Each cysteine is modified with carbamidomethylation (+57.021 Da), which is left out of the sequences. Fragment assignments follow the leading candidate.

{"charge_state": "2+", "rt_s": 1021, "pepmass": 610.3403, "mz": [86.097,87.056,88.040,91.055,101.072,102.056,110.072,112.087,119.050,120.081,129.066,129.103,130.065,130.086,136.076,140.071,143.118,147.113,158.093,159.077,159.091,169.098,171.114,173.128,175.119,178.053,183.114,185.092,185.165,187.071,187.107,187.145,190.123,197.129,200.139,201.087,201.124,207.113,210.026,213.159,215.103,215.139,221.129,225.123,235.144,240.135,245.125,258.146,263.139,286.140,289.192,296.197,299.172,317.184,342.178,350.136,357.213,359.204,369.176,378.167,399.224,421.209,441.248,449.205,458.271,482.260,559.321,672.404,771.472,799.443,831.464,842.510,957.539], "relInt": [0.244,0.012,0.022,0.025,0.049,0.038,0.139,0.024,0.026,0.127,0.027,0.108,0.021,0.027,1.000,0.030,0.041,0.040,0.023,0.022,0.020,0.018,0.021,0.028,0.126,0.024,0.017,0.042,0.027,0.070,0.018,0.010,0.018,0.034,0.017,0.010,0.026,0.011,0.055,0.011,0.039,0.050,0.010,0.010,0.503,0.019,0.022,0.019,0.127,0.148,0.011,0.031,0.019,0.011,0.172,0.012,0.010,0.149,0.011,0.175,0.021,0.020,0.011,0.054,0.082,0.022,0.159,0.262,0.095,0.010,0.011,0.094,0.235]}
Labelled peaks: y1 +R = 175.12; y3 +PS = 359.20; y4 +V = 458.27; y5 +T = 559.32; y6 +L = 672.40; y7 +V = 771.47; y8 +A = 842.51; y9 +D = 957.54; b2 +YV = 263.14; b3 +D = 378.17; b4 +A = 449.21; y1-NH3 = 158.09; y3-NH3 = 342.18; y4-NH3 = 441.25; b2-H2O = 245.13; a2 = 235.14; a4 = 421.21; AV-CO internal = 143.12; DA-CO internal = 159.08; AV internal = 171.11; TV-CO internal = 173.13; TV-H2O internal = 183.11; PS internal = 185.09; VL-CO internal = 185.17; DA internal = 187.07; VD-CO internal = 187.11; LT-CO internal = 187.15; VP internal = 197.13; TV internal = 201.12; VL internal = 213.16; VD internal = 215.10; LT internal = 215.14; VDA internal = 286.14; DAVL internal = 399.22; immonium L/I = 86.10; immonium D = 88.04; immonium R-NH3 = 112.09; immonium Y = 136.08
Candidates, best first: {"YVDAVLTVPSR": 0.99}
PTMs: none
Formula: C55H90N14O17
Calculated mass: 1218.6608 Da
Precursor mass error: +4.3 ppm
Matched intensity: 80%
Source protein: UDP-arabinopyranose mutase 5 (LOC121172616, A0A0R0ID86)
Protein positions: 269-279
Organism: Glycine max
Neutral mass: 1218.666 Da
Stretches of unproven order: Y1-V2, P9-S10

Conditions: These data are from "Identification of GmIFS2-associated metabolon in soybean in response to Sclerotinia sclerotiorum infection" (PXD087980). Organism(s): Glycine max. The study looks for proteins that associate with soybean isoflavone synthase 2 (GmIFS2) in stems infected with Sclerotinia sclerotiorum, to characterise the isoflavonoid metabolon linked to glyceollin biosynthesis. GmIFS2-YFP transgenic plants were pulled down with anti-GFP beads and compared with wild-type extracts spiked with recombinant YFP, with three biological replicates per group. The sample: strain: Williams 82; material: stem; genotype: GmIFS2-YFP transgenic; treatment: Sclerotinia sclerotiorum infection; extract: anti-GFP co-immunoprecipitation. Proteolysis: trypsin. Recorded on Q Exactive.